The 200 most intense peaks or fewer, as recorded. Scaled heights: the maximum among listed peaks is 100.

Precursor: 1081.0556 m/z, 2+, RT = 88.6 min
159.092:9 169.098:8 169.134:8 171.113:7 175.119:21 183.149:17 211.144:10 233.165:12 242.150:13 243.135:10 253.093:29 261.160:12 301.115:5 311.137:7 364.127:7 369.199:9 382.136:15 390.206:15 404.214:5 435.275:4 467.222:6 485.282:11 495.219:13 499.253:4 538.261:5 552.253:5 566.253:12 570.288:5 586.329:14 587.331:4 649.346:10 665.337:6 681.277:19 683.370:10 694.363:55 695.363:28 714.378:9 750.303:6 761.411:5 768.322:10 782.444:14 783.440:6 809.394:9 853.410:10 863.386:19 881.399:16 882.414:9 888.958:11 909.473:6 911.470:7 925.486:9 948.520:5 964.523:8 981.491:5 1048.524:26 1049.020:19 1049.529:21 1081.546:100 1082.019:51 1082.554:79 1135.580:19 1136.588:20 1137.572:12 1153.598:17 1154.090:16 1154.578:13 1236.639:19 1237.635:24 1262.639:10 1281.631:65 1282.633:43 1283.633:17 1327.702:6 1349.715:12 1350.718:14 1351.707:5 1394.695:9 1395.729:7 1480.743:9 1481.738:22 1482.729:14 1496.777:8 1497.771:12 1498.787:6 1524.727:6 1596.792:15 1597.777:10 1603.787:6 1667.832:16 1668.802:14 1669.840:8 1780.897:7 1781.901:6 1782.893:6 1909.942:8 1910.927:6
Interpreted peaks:
175.119  y1 +R
369.199  y3 +HG
694.363  y6 +PEV
809.394  y7 +D
1135.580  y11
1236.639  y12 +T
1349.715  y13 +L
1496.777  y14 +F
261.160  b2 +FL
390.206  b3 +E
665.337  b5 +FQ
925.486  b7 +FL
233.165  a2
695.363  y6 isotope
1136.588  y11 isotope
1237.635  y12 isotope
1350.718  y13 isotope
1497.771  y14 isotope
1498.787  y14 2nd isotope
Sequence: FLEFQFLTGGLVDPEVHGR
Assignment confidence: firm, 99%
Modifications: none
Calculated mass: 2160.1004 Da
Mass error: -1.7 ppm
Cleavages seen: 10 of 18
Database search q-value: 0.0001
Order not fixed by the main ion series: F1-L2, F4-Q5, G9-V12, P14-V16, H17-G18

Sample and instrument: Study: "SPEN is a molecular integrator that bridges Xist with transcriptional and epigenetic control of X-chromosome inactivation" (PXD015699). Source organism: Mus musculus. Proteins were proteolysed with trypsin. Note that the data were acquired on Q Exactive HF-X with HCD fragmentation.